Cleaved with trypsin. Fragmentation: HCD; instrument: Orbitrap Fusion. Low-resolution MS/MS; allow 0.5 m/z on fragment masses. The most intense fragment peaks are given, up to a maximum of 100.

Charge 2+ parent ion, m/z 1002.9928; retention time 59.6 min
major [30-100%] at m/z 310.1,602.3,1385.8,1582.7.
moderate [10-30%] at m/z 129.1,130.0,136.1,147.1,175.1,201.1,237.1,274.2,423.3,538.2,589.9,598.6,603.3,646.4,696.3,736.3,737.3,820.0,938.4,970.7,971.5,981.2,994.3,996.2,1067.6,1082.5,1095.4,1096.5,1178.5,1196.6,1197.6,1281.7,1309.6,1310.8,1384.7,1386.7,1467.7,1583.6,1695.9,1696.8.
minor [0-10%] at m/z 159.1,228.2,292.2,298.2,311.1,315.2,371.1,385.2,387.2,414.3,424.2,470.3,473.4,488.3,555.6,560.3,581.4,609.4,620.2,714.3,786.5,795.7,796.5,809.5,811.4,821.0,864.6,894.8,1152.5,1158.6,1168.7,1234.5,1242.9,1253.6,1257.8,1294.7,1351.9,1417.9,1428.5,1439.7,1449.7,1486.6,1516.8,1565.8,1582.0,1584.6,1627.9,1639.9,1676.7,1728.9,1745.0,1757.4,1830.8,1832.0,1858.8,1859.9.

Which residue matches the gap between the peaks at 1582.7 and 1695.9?
Peak-to-peak difference 113.2; matches leucine or isoleucine (L/I), residue mass 113.1.

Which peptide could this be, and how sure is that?
(pyro)-QWQERGNNLTVSADLYK [99%]

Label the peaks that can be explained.
  1582.7 b14
  310.1 y2
  147.1 y1
  1309.6 b11
  129.1 y1-H2O
  994.3 p-H2O++
  136.1 imm Y
  696.3 y6
  1583.6 b14 M+1
  423.3 y3
  1695.9 b15
  1310.8 b11 M+1
  1467.7 b13
  538.2 b4-NH3 or y4
  1696.8 b15 M+1
  1281.7 a11
  609.4 y5
  159.1 imm W
  1294.7 y12
  298.2 b2
  292.2 y2-H2O
  1439.7 a13
  424.2 y3 M+1
  1449.7 b13-H2O
  1859.9 b16 M+1
  1830.8 a16
  1858.8 b16
  1565.8 b14-NH3

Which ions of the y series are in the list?
y1, y2, y3, y5, y6 and y12.

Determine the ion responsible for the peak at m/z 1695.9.
The ion observed at m/z 1695.9 is b15. It represents the first 15 residues (QWQERGNNLTVSADL), charge 1+.

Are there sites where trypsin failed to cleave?
Yes: after R5 (1 in all).

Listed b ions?
b2, b11, b13, b14, b15 and b16.